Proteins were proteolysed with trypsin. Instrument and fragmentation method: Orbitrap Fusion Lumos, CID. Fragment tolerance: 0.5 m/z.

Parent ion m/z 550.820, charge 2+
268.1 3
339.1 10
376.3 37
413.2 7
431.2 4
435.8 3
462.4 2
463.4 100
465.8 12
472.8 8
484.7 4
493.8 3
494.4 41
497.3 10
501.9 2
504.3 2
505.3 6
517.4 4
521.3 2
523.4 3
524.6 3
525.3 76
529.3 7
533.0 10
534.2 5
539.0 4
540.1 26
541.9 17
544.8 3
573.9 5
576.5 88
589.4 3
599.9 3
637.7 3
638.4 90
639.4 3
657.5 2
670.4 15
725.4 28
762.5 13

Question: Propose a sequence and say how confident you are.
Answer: [Acetyl]-AGPAWISK[TMT6plex] (prob. 99%)

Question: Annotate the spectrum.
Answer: 376.3 = y1, 463.4 = y2, 576.5 = y3, 762.5 = y4, 465.8 = y6^2+, 494.4 = y7^2+, 268.1 = b3, 339.1 = b4, 525.3 = b5, 638.4 = b6, 725.4 = b7, 497.3 = a5, 541.9 = p-H2O^2+, 639.4 = b6 isotope

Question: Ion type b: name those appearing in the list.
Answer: b3, b4, b5, b6 and b7.

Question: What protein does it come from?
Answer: Isocitrate dehydrogenase [NAD] subunit alpha, mitochondrial (IDH3A, P50213), residues 2 to 9.

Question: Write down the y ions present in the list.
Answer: y1, y2, y3, y4, y6 and y7.

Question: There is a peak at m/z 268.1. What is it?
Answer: The annotation at m/z 268.1 is b3, which stands for the first 3 residues (AGP), charge 1+.